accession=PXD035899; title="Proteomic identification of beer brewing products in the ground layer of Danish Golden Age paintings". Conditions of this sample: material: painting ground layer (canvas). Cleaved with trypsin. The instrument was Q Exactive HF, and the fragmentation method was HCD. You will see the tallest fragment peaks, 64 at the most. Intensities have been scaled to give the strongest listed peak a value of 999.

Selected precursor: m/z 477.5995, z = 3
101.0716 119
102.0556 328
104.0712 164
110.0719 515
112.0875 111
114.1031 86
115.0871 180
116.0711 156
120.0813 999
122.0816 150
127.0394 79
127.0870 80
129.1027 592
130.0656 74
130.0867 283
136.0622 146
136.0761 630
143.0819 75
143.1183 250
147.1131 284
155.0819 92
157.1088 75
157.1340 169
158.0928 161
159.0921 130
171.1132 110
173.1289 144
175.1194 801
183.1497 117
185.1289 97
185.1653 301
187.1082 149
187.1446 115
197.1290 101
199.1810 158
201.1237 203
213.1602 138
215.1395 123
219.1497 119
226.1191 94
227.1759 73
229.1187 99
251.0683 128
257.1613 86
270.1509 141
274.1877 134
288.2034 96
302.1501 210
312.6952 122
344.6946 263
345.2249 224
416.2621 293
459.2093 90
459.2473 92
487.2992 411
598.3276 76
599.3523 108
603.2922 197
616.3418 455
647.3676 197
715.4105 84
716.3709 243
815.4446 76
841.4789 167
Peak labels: 175.1194 (y1 +R); 274.1877 (y2 +V); 345.2249 (y3 +A); 416.2621 (y4 +A); 487.2992 (y5 +A); 616.3418 (y6 +E); 715.4105 (y7 +V); 603.2922 (b5); 302.1501 (b5 2+); 716.3709 (b6 +I); 815.4446 (b7 +V); 157.1088 (y1-H2O); 158.0928 (y1-NH3); 257.1613 (y2-NH3); 598.3276 (y6-H2O); 155.0819 (b2-CH4SO); 102.0556 (immonium E); 112.0875 (immonium R-NH3)
First choice: M[+15.9949]AIRN[+0.9840]IVEAAAVR, firm
Elemental formula: C60H107N19O19S
Precursor mass error: +3.9 ppm
Measured neutral mass: 1429.777 Da